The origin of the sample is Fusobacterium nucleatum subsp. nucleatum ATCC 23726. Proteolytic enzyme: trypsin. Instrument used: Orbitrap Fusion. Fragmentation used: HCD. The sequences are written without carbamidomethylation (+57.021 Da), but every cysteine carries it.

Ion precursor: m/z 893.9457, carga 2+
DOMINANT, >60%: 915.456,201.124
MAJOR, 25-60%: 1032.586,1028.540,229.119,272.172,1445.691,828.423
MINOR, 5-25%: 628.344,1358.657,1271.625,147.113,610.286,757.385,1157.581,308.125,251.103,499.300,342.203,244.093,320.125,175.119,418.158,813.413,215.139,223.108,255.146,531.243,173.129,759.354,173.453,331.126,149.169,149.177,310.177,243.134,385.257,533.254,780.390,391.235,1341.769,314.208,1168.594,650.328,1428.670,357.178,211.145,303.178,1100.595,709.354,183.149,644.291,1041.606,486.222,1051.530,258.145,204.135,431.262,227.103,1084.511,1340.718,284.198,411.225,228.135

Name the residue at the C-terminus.
Arginine, R.

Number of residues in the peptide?
16 residues long.

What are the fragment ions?
175.12 -> y1 +R | 272.17 -> y2 +P | 385.26 -> y3 +I | 499.30 -> y4 +N | 628.34 -> y5 +E | 757.39 -> y6 +E | 828.42 -> y7 +A | 915.46 -> y8 +S | 1028.54 -> y9 +I | 1157.58 -> y10 +E | 1271.63 -> y11 +N | 1358.66 -> y12 +S | 1445.69 -> y13 +S | 229.12 -> b2 +DI | 342.20 -> b3 +I | 759.35 -> b7 | 255.15 -> y2-NH3 | 1428.67 -> y13-NH3 | 411.23 -> b4-H2O | 201.12 -> a2 | 314.21 -> a3 | 183.15 -> internal IP-CO | 211.15 -> internal IP | 215.14 -> internal EI-CO | 228.14 -> internal NI | 243.13 -> internal EI | 244.09 -> internal NE | 331.13 -> internal SNE | 357.18 -> internal NEI | 418.16 -> internal SSNE | 486.22 -> internal EENI

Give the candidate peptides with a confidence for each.
DIISSNEISAEENIPR (99%)

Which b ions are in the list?
b2, b3 and b7.

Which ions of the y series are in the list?
y1, y2, y3, y4, y5, y6, y7, y8, y9, y10, y11, y12 and y13.

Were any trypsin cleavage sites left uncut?
None.

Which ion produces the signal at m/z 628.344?
The peak at m/z 628.344 is assigned to y5, which represents the last 5 residues (ENIPR), charge 1+.